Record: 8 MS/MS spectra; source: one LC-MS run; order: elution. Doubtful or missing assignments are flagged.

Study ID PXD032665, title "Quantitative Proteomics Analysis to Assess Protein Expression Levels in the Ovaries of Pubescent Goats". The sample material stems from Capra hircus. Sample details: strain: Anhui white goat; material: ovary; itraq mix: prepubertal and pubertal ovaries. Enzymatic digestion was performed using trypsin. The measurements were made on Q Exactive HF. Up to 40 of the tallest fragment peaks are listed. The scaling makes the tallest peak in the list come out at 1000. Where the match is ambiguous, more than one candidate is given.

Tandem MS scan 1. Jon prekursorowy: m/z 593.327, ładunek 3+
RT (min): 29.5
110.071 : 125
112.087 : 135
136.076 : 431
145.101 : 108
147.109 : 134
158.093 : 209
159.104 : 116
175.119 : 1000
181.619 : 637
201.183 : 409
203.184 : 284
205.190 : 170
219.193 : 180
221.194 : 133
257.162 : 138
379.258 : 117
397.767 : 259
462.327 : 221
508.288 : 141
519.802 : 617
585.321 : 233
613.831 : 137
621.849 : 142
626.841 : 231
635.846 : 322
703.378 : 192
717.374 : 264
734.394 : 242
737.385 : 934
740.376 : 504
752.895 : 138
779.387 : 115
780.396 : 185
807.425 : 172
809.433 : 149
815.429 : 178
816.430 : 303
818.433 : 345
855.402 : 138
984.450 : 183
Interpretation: (itraq8)-K(itraq8)E(cam)DMTYAVR (confidence 70%); (itraq8)-K(itraq8)ED(cam)MTYAVR (confidence 5%)
Interpreted peaks for the leading candidate: y1 at 175.12 | b3++ at 519.80 | y6 at 740.38 | Y immonium at 136.08 | b5++ at 635.85 | b6++ at 717.37 | b4++ at 585.32 | b5-H2O++ at 626.84 | y1-NH3 at 158.09 | y4 at 508.29 | y7 at 855.40 | y2-NH3 at 257.16 | b7++ at 752.90 | R-NH3 immonium at 112.09

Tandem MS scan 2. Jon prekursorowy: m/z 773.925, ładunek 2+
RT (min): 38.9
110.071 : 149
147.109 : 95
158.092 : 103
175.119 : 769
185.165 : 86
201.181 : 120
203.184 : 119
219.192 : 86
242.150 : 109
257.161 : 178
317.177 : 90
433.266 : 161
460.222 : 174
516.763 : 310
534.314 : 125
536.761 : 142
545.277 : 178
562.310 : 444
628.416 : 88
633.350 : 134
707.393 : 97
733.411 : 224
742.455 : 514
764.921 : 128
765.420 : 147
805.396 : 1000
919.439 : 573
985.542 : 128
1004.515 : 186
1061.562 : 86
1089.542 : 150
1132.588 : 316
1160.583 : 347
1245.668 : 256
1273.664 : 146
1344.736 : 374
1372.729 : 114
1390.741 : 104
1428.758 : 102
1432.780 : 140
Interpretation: (itraq8)-AE(cam)AGDNLGALVR (confidence 45%)
Interpreted peaks: b5 at 805.40 | y1 at 175.12 | b6 at 919.44 | y7 at 742.46 | b2 at 562.31 | a11 at 1344.74 | b9 at 1160.58 | a9 at 1132.59 | a10 at 1245.67 | y2-NH3 at 257.16 | b8 at 1089.54 | p-NH3++ at 765.42 | b10 at 1273.66 | b3 at 633.35 | p-H2O++ at 764.92 | y10 at 985.54 | a2 at 534.31 | b11 at 1372.73 | int LGA at 242.15 | y1-NH3 at 158.09 | y6 at 628.42

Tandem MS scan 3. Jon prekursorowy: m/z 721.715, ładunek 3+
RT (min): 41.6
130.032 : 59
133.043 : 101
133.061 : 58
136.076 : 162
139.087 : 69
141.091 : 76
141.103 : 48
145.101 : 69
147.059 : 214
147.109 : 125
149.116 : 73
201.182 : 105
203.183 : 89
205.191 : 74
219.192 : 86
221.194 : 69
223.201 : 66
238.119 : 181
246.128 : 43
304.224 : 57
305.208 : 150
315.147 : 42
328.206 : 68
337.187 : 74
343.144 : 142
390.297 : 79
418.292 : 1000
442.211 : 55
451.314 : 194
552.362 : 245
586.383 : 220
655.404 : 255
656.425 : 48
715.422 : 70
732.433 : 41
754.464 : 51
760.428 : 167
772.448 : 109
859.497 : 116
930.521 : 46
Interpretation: (itraq8)-LPAC(pam)VVDC(cam)GTGYTK(itraq8) (confidence 75%)
Interpreted peaks: b1 at 418.29 | y2 at 552.36 | b3 at 586.38 | y1 at 451.31 | b4 at 760.43 | Y immonium at 136.08 | intact tag at 305.21 | int PAC(pam) at 343.14 | b5 at 859.50 | y4 at 772.45 | C(cam) immonium at 133.04 | a1 at 390.30 | y3 at 715.42 | int PAC(pam)V at 442.21 | y6 at 930.52 | a4 at 732.43

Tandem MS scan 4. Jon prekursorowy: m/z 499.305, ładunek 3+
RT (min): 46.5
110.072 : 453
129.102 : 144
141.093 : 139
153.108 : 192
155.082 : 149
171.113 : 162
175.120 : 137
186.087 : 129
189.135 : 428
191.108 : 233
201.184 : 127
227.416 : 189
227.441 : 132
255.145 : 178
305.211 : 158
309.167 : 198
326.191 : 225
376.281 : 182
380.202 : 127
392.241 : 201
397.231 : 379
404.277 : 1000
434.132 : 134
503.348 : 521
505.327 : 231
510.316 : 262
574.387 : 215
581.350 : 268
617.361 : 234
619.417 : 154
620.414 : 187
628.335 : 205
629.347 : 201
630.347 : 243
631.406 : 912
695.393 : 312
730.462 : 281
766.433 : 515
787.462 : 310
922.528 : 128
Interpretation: (itraq8)-VVAGVANALAHR(me) (confidence 90%)
PTMs: an iTRAQ 8-plex tag on the N-terminus and methylation on R12
Interpreted peaks: b1 at 404.28 | b4 at 631.41 | b2 at 503.35 | y7 at 766.43 | H immonium at 110.07 | y1 at 189.14 | y3 at 397.23 | y6 at 695.39 | b5 at 730.46 | y5 at 581.35 | y4 at 510.32 | y2 at 326.19 | b3 at 574.39 | y2-NH3 at 309.17 | a1 at 376.28 | int VA at 171.11 | intact tag at 305.21 | int AN at 186.09 | y9 at 922.53 | y3-NH3 at 380.20

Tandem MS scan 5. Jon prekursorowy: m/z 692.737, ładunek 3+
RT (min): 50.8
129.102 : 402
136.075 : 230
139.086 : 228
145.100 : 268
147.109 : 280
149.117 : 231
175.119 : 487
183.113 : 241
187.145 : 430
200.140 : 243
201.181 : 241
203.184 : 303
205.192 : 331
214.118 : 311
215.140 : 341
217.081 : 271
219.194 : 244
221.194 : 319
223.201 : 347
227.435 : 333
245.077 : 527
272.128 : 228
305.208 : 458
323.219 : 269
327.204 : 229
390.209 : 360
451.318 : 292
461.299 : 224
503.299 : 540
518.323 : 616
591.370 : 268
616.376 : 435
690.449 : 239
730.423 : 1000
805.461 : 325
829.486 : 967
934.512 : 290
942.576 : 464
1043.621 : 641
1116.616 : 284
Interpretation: TK(itraq8)GVDEVTIVNILTNR (confidence 99%)
PTMs: an iTRAQ 8-plex tag on K2
Interpreted peaks: y6 at 730.42 | y7 at 829.49 | y9 at 1043.62 | y4 at 503.30 | int DE at 245.08 | y1 at 175.12 | y8 at 942.58 | y5 at 616.38 | int TI-CO at 187.15 | y3 at 390.21 | int TI at 215.14 | b5 at 805.46 | int VN at 214.12 | b6 at 934.51 | b8-H2O at 1116.62 | int DE-CO at 217.08 | b3 at 591.37 | b4 at 690.45 | int IVN at 327.20

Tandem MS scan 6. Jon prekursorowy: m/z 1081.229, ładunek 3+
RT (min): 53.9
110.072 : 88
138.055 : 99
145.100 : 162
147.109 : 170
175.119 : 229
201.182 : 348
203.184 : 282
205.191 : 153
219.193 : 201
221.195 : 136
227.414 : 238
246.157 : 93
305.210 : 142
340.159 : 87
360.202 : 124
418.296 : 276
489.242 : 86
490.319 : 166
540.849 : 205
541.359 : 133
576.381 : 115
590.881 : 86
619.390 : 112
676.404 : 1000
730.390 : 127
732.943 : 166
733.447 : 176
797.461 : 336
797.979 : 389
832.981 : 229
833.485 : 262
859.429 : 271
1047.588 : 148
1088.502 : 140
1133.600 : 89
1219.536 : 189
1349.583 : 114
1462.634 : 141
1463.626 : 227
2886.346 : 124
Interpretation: (itraq8)-LK(itraq8)ETVGDLEAINEMNDELQENAR at M+2 (confidence 99%)
PTMs: an iTRAQ 8-plex tag on the N-terminus and an iTRAQ 8-plex tag on K2; Protein: Dynactin subunit 1 (DCTN1, A0A8C2REF9); Residues: 457-479
Interpreted peaks: b7++ at 676.40 | b9++ at 797.46 | b1 at 418.30 | y7 at 859.43 | b10++ isotope at 833.49 | b10++ at 832.98 | y1 at 175.12 | y12 isotope at 1463.63 | b4++ at 540.85 | y10 at 1219.54 | b8++ isotope at 733.45 | b8++ at 732.94 | b3++ at 490.32 | y12 at 1462.63 | y9 at 1088.50 | y6 at 730.39 | y3 at 360.20 | y2 at 246.16 | b15++ at 1133.60 | y4 at 489.24

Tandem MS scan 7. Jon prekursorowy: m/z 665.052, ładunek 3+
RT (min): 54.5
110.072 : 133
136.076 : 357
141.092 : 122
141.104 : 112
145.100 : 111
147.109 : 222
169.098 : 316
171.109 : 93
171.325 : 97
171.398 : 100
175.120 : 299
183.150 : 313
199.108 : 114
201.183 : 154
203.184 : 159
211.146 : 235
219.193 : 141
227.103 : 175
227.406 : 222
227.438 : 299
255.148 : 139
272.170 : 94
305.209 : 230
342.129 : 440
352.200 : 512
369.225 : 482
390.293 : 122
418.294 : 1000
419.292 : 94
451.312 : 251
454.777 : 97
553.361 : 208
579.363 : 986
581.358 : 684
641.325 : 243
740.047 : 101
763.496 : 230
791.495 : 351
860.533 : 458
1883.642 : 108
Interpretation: (itraq8)-IYPLPEDPAIPLPPR at M+1 (confidence 99%)
PTMs: an iTRAQ 8-plex tag on the N-terminus
Interpreted peaks: b1 at 418.29 | y5 at 579.36 | b2 at 581.36 | y3-NH3 at 352.20 | y3 at 369.23 | y8 at 860.53 | int PED at 342.13 | Y immonium at 136.08 | b4 at 791.50 | int PA at 169.10 | int PL-CO at 183.15 | y1 at 175.12 | int PL at 211.15 | intact tag at 305.21 | y7 at 763.50 | a2 at 553.36 | int PE at 227.10 | y2-NH3 at 255.15 | int PE-CO at 199.11 | y2 at 272.17

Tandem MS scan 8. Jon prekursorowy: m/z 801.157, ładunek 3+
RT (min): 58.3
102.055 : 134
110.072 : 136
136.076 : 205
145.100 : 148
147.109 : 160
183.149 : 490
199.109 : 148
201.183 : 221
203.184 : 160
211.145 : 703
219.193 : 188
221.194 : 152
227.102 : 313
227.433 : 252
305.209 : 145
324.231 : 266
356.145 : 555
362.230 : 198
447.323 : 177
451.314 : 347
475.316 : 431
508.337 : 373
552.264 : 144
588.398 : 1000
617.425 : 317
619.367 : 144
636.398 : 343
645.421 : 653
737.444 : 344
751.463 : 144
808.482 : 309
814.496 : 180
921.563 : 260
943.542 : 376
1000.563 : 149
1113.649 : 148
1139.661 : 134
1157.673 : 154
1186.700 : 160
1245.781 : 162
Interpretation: unidentified